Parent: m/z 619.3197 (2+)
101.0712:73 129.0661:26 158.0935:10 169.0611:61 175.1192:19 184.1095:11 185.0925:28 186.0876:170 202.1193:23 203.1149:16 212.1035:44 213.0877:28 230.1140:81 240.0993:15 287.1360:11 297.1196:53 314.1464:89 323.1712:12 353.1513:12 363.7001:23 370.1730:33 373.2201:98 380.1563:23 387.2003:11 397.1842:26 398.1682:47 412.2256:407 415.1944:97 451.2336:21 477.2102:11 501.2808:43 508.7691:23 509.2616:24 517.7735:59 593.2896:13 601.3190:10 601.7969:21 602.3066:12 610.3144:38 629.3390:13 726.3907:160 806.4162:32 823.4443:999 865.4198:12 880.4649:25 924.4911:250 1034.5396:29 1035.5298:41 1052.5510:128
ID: GQQTPPQQPTR
Certainty: 99%
Close rivals: n/a
PTMs: none; Elemental formula: C51H84N18O18; Calculated mass: 1236.6211 Da; Intensity explained: 90%; Bond coverage: 8 of 10; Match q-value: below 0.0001; From protein: Translation initiation factor 1A (eif1a, Q6LZM1); Residues: 3-13; Taxon: Methanococcus maripaludis
Ion assignments:
mz,ion
823.44,y7
412.23,y7²⁺
924.49,y8
186.09,b2
726.39,y6
1052.55,y9
373.22,y3
415.19,b4
314.15,b3
230.11,internal QT
101.07,imm(Q)
169.06,b2-NH3
517.77,y9-H2O²⁺
297.12,b3-NH3
398.17,b4-NH3
212.10,internal QT-H2O
501.28,y4
1035.53,y9-NH3
610.31,p-H2O²⁺
806.42,y7-NH3
1034.54,y9-H2O
397.18,b4-H2O
363.70,y6²⁺
202.12,internal QT-CO
451.23,internal PPQQ
175.12,y1
629.34,y5
323.17,internal PPQ
865.42,b8
387.20,a4
158.09,a2

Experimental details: Organisms in this study: Nitratidesulfovibrio vulgaris str. Hildenborough and Methanococcus maripaludis S2. Recorded for this sample: treatment: monoculture; material: whole cells; medium: CCMA medium, anaerobic, 37 °C; time: stationary phase. Protease used: trypsin. Fragmentation: HCD; instrument: Orbitrap Exploris 480.